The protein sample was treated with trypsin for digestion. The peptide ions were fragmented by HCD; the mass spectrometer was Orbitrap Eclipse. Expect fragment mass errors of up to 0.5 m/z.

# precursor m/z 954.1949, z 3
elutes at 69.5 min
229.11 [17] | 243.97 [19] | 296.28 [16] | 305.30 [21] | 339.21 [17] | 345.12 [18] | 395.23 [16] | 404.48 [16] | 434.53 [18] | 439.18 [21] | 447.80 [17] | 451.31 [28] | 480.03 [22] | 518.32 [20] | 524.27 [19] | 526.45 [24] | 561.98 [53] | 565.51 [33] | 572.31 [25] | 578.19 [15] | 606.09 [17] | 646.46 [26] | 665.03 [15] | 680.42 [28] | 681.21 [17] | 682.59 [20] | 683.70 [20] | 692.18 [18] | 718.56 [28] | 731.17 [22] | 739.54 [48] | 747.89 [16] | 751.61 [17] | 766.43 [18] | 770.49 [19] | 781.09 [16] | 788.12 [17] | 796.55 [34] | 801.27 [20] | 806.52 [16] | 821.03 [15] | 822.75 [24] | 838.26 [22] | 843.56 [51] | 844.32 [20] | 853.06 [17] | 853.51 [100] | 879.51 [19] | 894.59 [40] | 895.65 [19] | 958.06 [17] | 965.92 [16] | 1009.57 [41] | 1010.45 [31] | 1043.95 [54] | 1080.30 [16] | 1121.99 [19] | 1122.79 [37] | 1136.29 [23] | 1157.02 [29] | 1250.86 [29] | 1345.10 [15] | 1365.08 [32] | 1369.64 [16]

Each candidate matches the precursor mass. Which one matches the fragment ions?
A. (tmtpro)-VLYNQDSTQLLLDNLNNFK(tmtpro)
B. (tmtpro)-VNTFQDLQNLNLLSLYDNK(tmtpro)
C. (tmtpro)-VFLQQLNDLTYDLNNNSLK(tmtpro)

Choice B ((tmtpro)-VNTFQDLQNLNLLSLYDNK(tmtpro)). b and y ions matched to peaks: 3 for A, 16 for B and 3 for C.

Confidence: almost certain, 99%
Identified fragments: 404.48 = b1; 451.31 = y1; 518.32 = b2; 561.98 = b7(2+); 565.51 = y2; 680.42 = y3; 739.54 = b10(2+); 766.43 = b4; 796.55 = b11(2+); 843.56 = y4; 853.06 = b12(2+); 894.59 = b5; 895.65 = b5 isotope; 1009.57 = b6 or b15(2+); 1043.95 = y6; 1121.99 = y16(2+); 1122.79 = b7; 1157.02 = y7; 1250.86 = b8; 1365.08 = b9